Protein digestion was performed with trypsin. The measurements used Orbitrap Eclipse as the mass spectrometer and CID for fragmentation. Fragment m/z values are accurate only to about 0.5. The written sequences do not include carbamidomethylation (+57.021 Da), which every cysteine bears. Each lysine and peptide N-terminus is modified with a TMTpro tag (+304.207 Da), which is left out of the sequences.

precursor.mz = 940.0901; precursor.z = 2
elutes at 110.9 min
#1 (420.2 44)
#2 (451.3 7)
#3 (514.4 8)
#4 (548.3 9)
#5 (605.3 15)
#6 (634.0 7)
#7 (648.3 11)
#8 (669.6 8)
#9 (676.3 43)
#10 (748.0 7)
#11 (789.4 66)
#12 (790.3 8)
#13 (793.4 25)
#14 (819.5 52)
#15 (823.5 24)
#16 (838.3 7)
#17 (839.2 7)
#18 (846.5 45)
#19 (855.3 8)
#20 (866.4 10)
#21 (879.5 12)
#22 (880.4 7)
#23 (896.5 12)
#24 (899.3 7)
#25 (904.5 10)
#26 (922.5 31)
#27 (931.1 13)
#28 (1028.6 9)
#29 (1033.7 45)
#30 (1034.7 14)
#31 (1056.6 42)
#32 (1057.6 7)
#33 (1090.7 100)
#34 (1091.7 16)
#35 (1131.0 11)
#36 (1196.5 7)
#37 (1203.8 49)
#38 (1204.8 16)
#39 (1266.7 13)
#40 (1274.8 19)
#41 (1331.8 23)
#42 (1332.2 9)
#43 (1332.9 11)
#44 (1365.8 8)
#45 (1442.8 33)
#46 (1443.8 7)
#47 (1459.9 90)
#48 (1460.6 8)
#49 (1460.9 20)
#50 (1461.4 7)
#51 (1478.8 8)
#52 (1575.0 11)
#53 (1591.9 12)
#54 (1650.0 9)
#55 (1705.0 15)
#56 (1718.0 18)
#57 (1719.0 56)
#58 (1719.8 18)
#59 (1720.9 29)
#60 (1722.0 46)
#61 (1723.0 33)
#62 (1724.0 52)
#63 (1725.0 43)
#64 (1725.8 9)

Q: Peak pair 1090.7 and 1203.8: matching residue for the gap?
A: For a gap of 113.1, the match is leucine or isoleucine (L/I), with residue mass 113.1.

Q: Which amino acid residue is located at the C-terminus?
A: Residue: arginine (R).

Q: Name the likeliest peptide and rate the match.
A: DQGALGPLPLVLLLR - very strong, 99%

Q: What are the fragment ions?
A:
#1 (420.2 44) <b1+>
#2 (451.3 7) <unassigned>
#3 (514.4 8) <y4+>
#4 (548.3 9) <b2+>
#5 (605.3 15) <b3+>
#6 (634.0 7) <unassigned>
#7 (648.3 11) <a4+>
#8 (669.6 8) <unassigned>
#9 (676.3 43) <b4+>
#10 (748.0 7) <unassigned>
#11 (789.4 66) <b5+>
#12 (790.3 8) <b5+ isotope>
#13 (793.4 25) <unassigned>
#14 (819.5 52) <unassigned>
#15 (823.5 24) <y7+>
#16 (838.3 7) <unassigned>
#17 (839.2 7) <unassigned>
#18 (846.5 45) <b6+>
#19 (855.3 8) <unassigned>
#20 (866.4 10) <unassigned>
#21 (879.5 12) <unassigned>
#22 (880.4 7) <unassigned>
#23 (896.5 12) <unassigned>
#24 (899.3 7) <unassigned>
#25 (904.5 10) <unassigned>
#26 (922.5 31) <unassigned>
#27 (931.1 13) <parent-H2O++>
#28 (1028.6 9) <a8+>
#29 (1033.7 45) <y9+>
#30 (1034.7 14) <y9+ isotope>
#31 (1056.6 42) <b8+>
#32 (1057.6 7) <b8+ isotope>
#33 (1090.7 100) <y10+>
#34 (1091.7 16) <y10+ isotope>
#35 (1131.0 11) <unassigned>
#36 (1196.5 7) <unassigned>
#37 (1203.8 49) <y11+>
#38 (1204.8 16) <y11+ isotope>
#39 (1266.7 13) <b10+>
#40 (1274.8 19) <y12+>
#41 (1331.8 23) <y13+>
#42 (1332.2 9) <unassigned>
#43 (1332.9 11) <unassigned>
#44 (1365.8 8) <b11+>
#45 (1442.8 33) <unassigned>
#46 (1443.8 7) <unassigned>
#47 (1459.9 90) <y14+>
#48 (1460.6 8) <unassigned>
#49 (1460.9 20) <unassigned>
#50 (1461.4 7) <unassigned>
#51 (1478.8 8) <b12+>
#52 (1575.0 11) <b13-NH3+>
#53 (1591.9 12) <b13+>
#54 (1650.0 9) <unassigned>
#55 (1705.0 15) <b14+>
#56 (1718.0 18) <unassigned>
#57 (1719.0 56) <unassigned>
#58 (1719.8 18) <unassigned>
#59 (1720.9 29) <unassigned>
#60 (1722.0 46) <unassigned>
#61 (1723.0 33) <unassigned>
#62 (1724.0 52) <unassigned>
#63 (1725.0 43) <unassigned>
#64 (1725.8 9) <unassigned>

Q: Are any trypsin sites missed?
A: No missed sites.

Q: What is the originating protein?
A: Putative transcriptional regulator (KY5_1586, A0A291Q572), residues 614 to 628.

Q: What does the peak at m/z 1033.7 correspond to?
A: m/z: 1033.7 | Ion: y9+ | Description: the last 9 residues (PLPLVLLLR), charge 1+